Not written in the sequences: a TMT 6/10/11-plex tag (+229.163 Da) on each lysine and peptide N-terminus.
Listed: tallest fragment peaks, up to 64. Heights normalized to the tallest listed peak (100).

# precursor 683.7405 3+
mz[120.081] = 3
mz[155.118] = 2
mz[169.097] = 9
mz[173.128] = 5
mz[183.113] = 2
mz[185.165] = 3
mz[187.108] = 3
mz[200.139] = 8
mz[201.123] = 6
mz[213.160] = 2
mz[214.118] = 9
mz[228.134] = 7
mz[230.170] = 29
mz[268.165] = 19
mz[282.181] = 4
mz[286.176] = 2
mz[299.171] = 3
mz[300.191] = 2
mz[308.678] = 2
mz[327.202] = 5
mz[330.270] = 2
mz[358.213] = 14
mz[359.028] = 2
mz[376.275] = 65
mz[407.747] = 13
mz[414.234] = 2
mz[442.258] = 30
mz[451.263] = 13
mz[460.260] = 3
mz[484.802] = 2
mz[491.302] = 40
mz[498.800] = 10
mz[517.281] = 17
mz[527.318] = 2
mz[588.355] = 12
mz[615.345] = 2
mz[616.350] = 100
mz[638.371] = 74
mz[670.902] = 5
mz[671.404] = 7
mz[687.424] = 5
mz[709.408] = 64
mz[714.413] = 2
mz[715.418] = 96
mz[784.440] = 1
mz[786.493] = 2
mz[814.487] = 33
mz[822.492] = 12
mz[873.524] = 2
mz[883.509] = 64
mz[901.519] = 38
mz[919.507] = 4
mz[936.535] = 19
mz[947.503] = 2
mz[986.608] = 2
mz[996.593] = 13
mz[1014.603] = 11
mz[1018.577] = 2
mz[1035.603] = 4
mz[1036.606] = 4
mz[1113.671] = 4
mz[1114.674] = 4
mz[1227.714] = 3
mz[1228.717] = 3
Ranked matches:
#1 ETGVVVSLVNLAFDK [high, 99%]
Calculated monoisotopic mass: 2048.1923 Da | Precursor error: +3.6 ppm | Share of listed intensity explained: 88% | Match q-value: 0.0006 | Protein match: Putative hydroxypyruvate isomerase (Gip, P36951) | Protein positions: 53-67 | Observed mass: 2048.200 Da | Stretches of unproven order: E1-T2
Ions assigned: b4 (616.350); b5 (715.418); y3 (638.371); y1 (376.275); b7-H2O (883.509); y4 (709.408); y2 (491.302); b7 (901.519); b6 (814.487); whole tag (230.170); y6 (936.535); int VVS-H2O (268.165); b3 (517.281); b8-H2O (996.593); y5 (822.492); a4 (588.355); b8 (1014.603); int VS-H2O (169.097); int VN (214.118); int NL-CO (200.139); int NL (228.134); int SL (201.123); int LVN (327.202); int SL-CO (173.128); a5 (687.424); int VSL-H2O (282.181); y7 iso1 (1036.606); y7 (1035.603); b9 iso1 (1114.674); y6-NH3 (919.507); b9 (1113.671); b10 iso1 (1228.717); b2 (460.260); int NLA (299.171); b10 (1227.714); int VS (187.108); immonium F (120.081); int LV-CO (185.165); int VSL (300.191); int LV (213.160); a8 (986.608); a6 (786.493); int SL-H2O (183.113); a7 (873.524); int SLVN (414.234); y7-NH3 (1018.577); int VVS (286.176)

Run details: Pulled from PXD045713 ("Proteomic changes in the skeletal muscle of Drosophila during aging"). The biological source of the sample is Drosophila melanogaster. Recorded for this sample: run type: fraction series; strain: w1118; material: thorax (skeletal muscle), male; mixed conditions: age 1 week and 8 weeks; fraction: 7. Proteolytic enzyme: trypsin. Spectra from Orbitrap Fusion, fragmentation method HCD.